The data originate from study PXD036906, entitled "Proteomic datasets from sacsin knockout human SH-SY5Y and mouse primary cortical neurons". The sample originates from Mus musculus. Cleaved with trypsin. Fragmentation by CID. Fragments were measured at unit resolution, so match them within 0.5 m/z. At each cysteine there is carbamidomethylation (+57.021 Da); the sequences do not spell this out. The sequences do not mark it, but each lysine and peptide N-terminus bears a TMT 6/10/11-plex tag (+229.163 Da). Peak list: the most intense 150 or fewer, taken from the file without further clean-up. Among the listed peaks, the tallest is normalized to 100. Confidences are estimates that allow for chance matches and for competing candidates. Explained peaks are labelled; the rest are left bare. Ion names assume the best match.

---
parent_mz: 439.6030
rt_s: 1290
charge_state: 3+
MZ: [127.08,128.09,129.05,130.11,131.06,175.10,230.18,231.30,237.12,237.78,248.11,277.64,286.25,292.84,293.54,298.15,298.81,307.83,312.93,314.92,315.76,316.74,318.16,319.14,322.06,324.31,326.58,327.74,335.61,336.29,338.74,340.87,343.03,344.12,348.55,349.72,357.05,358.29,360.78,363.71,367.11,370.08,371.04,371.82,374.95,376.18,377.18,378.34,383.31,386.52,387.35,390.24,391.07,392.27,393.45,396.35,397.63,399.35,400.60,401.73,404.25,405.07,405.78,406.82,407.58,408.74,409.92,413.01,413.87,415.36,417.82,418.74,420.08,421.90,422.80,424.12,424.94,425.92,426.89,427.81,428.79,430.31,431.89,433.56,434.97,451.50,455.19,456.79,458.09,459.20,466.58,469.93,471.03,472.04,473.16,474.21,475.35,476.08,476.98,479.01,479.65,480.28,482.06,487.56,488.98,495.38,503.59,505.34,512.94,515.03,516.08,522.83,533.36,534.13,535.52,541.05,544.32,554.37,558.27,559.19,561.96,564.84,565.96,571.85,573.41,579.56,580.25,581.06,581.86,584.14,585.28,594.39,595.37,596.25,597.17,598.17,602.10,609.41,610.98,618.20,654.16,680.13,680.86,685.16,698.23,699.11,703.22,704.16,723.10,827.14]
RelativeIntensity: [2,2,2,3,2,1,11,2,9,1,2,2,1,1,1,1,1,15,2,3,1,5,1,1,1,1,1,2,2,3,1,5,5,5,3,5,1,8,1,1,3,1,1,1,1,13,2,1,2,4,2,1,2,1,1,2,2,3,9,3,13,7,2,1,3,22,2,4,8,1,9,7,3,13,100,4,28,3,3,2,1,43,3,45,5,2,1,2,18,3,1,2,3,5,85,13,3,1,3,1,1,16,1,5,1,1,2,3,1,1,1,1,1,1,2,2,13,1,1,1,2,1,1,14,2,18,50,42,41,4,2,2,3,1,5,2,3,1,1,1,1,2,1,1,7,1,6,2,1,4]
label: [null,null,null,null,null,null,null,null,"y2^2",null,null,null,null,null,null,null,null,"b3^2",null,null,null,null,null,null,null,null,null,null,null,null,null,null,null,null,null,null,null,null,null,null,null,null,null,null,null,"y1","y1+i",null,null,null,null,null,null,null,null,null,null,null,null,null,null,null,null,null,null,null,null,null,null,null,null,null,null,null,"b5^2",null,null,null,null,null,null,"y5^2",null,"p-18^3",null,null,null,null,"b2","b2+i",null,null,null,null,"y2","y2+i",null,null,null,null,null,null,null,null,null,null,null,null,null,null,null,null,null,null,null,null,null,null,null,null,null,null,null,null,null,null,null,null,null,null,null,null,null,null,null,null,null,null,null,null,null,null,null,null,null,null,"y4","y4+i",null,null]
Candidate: IDRTEPK (80%)
Neutral mass: 1315.787 Da